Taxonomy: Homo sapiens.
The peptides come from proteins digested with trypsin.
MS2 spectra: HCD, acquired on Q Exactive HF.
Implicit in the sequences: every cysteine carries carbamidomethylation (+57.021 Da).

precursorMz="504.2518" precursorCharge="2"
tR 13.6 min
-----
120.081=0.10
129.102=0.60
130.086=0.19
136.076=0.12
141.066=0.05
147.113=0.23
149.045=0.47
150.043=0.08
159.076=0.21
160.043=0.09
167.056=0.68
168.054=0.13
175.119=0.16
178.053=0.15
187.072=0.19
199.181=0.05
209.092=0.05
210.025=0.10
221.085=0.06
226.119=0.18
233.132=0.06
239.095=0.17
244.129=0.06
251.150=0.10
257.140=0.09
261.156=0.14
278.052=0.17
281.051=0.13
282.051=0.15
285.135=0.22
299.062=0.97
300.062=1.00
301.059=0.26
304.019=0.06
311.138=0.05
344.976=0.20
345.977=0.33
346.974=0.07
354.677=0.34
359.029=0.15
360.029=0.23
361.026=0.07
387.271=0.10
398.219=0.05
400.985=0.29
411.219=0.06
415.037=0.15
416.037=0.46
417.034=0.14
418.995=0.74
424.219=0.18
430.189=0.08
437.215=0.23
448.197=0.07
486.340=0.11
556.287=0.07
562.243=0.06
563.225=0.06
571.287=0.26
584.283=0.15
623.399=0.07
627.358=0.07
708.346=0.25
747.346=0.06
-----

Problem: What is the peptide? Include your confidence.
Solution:
* DAIHFYNK (0.99)

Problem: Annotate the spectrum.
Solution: [(147.113, "y1"), (261.156, "y2"), (424.219, "y3"), (571.287, "y4"), (708.346, "y5"), (354.677, "y5 2+"), (411.219, "y6 2+"), (187.072, "b2"), (437.215, "b4"), (584.283, "b5"), (747.346, "b6"), (129.102, "y1-H2O"), (130.086, "y1-NH3"), (244.129, "y2-NH3"), (159.076, "a2"), (556.287, "a5"), (398.219, "internal IHF"), (448.197, "internal HFY"), (562.243, "internal HFYN"), (120.081, "immonium F"), (136.076, "immonium Y")]

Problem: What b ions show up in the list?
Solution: b2, b4, b5 and b6.

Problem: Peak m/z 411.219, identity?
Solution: m/z 411.219 is assigned as y6 2+, that is, the last 6 residues (IHFYNK), charge 2+.

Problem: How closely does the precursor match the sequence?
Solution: +1.8 ppm, based on a calculated m/z of 504.2509.

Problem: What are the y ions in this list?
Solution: y1, y2, y3, y4, y5 and y6.